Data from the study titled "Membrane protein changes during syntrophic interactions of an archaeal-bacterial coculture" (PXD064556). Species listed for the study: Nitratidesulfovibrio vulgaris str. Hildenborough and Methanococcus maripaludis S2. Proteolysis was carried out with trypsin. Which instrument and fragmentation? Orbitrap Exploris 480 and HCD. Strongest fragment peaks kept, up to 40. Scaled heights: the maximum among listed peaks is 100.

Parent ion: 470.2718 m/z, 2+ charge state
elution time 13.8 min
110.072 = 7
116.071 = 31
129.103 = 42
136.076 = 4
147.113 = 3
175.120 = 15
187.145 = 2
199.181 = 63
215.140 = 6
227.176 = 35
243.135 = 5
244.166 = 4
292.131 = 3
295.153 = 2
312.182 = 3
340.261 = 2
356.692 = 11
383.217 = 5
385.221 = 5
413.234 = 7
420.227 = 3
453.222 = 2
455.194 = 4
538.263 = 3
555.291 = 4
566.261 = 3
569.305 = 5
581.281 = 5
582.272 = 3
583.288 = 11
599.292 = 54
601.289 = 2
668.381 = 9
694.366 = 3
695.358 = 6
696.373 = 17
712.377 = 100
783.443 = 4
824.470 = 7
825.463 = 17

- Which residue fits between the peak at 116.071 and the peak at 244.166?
  A difference of 128.095 is observed; it matches lysine (K), residue mass 128.095.

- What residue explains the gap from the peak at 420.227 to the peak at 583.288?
  For a gap of 163.061, the match is tyrosine (Y), with residue mass 163.063.

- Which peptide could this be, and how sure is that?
  KGYAYIKP
Match probability: 0.99

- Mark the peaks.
  116.071 [y(1)] | 244.166 [y(2)] | 420.227 [b(4)] | 583.288 [b(5)] | 696.373 [b(6)] | 824.470 [b(7)] | 566.261 [b(5)-NH3] | 555.291 [a(5)] | 668.381 [a(6)] | 136.076 [Y immonium]
Likely also present: LLLESAHR (2+), giving 175.120 [y(1)] | 227.176 [b(2)] | 340.261 [b(3)] | 383.217 [y(3)] | 599.292 [y(5)] | 712.377 [y(6)] | 825.463 [y(7)]